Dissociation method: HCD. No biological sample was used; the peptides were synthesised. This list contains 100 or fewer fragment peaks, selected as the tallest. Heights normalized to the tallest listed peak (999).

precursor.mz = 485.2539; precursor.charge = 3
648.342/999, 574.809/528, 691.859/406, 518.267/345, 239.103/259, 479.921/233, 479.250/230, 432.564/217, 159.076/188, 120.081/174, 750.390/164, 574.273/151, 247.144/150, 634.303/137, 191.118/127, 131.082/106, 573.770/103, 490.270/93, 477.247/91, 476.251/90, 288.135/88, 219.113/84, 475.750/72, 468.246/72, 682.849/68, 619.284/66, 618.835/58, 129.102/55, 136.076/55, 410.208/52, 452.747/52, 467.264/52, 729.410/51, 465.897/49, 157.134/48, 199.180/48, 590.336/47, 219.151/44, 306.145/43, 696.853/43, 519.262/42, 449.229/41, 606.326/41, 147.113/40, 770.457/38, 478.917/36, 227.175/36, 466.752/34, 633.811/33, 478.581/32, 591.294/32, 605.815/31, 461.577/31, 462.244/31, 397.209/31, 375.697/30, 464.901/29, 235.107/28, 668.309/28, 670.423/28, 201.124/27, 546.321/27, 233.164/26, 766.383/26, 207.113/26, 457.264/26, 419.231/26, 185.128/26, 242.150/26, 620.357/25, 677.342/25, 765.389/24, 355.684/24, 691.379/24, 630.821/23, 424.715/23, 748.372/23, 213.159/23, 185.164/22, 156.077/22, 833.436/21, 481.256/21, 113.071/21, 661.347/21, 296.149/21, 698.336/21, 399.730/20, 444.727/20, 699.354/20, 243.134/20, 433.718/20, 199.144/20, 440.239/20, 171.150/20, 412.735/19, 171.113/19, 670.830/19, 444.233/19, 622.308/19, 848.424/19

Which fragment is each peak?
147.113 -> y1 +K, 546.321 -> y5, 661.347 -> y6 +D, 452.747 -> y8(2+) +RS, 518.267 -> y9(2+) +M, 574.809 -> y10(2+) +L, 648.342 -> y11(2+) +F, 432.564 -> y11(3+), 691.859 -> y12(2+) +S, 461.577 -> y12(3+), 159.076 -> b2 +AS, 306.145 -> b3 +F, 419.231 -> b4 +L, 397.209 -> b7(2+) +MRS, 129.102 -> y1-H2O, 444.233 -> y8-NH3(2+), 682.849 -> y12-H2O(2+), 288.135 -> b3-H2O, 131.082 -> a2, 479.250 -> parent-H2O(3+), 171.113 -> int AV, 207.113 -> int SF-CO, 235.107 -> int SF, 120.081 -> immonium F

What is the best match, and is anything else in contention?
ASFLMRSDTAVQK (0.99)